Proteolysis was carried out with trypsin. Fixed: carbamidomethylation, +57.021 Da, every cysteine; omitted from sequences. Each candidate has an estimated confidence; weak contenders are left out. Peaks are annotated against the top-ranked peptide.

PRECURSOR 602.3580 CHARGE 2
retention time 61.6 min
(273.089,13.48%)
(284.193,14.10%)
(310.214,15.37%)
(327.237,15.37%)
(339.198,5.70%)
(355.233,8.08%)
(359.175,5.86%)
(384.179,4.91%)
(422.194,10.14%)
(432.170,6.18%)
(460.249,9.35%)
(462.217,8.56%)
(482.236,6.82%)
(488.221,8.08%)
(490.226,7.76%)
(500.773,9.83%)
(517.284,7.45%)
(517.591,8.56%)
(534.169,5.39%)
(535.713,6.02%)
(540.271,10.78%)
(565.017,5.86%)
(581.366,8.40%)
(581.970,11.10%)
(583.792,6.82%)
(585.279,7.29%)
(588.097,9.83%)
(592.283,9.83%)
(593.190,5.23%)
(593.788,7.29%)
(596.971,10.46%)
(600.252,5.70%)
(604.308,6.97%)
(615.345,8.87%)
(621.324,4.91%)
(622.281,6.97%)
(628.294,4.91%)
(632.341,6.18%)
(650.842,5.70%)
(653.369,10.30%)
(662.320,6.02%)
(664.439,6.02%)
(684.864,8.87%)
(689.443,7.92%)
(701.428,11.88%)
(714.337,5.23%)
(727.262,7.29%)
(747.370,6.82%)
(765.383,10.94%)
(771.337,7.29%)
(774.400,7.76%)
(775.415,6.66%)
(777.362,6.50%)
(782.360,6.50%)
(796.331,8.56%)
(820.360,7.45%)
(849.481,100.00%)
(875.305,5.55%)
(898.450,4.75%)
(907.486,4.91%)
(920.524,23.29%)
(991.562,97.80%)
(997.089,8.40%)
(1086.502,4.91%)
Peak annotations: 653.37 is y5, 849.48 is y7, 920.52 is y8, 991.56 is y9, 284.19 is b3, 355.23 is b4, 664.44 is b7, 327.24 is a4, 310.21 is internal PVL
Peptide call: VIAAPVLYMVK - confident, 99%
Modified residues: none; Molecular formula: C58H98N12O13S; Calculated monoisotopic mass: 1202.7097 Da; Mass error: -6.9 ppm; Order taken from the database: V1-I2, P5-V6, Y8-K11